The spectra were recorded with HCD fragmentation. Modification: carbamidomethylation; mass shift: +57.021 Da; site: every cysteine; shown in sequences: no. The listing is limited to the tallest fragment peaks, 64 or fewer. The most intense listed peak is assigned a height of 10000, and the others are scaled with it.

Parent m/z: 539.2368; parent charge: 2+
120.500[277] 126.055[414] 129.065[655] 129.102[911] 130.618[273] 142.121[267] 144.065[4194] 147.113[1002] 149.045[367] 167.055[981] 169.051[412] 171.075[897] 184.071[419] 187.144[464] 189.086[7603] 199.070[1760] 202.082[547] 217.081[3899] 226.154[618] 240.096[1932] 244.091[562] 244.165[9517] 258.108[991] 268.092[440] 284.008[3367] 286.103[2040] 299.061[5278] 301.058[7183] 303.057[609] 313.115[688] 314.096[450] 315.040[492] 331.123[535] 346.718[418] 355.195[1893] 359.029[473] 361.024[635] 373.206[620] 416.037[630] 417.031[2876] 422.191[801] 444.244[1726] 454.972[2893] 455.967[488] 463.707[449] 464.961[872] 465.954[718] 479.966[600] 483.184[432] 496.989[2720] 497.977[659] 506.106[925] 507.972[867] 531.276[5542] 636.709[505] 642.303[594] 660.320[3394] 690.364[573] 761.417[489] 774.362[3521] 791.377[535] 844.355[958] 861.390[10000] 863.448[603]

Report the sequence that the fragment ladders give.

At charge 2+, a precursor m/z of 539.2368 gives a neutral mass of 1076.459 Da.

y fragments, read from the C-terminus, starting with one water and one proton (19.018):
y1 147.113: +128.095 = K
y2 244.165: +97.052 = P
y3 373.206: +129.041 = E
y4 444.244: +71.038 = A
y5 531.276: +87.032 = S
y6 660.320: +129.044 = E
y7 774.362: +114.042 = N
y8 861.390: +87.028 = S
Subtracting the last y ion from MH+: 216.08 = tentatively D + T, or E + S, order unknown

Reading, N- to C-terminus: <216.08>SNESAEPK (unresolved stretches are given as masses).

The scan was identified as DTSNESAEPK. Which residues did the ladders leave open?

Gap 216.08 -> DT (216.075)
The peptide's calculated mass is 1076.462 Da.

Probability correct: 99%
Peak labels: 147.11 (y1), 244.17 (y2), 373.21 (y3), 444.24 (y4), 531.28 (y5), 660.32 (y6), 774.36 (y7), 861.39 (y8), 217.08 (b2), 129.10 (y1-H2O), 226.15 (y2-H2O), 355.20 (y3-H2O), 642.30 (y6-H2O), 422.19 (y8-H2O 2+), 199.07 (b2-H2O), 286.10 (b3-H2O), 189.09 (a2), 184.07 (SN-H2O internal), 202.08 (SN internal), 244.09 (NE internal), 313.12 (SNE-H2O internal), 331.12 (SNE internal)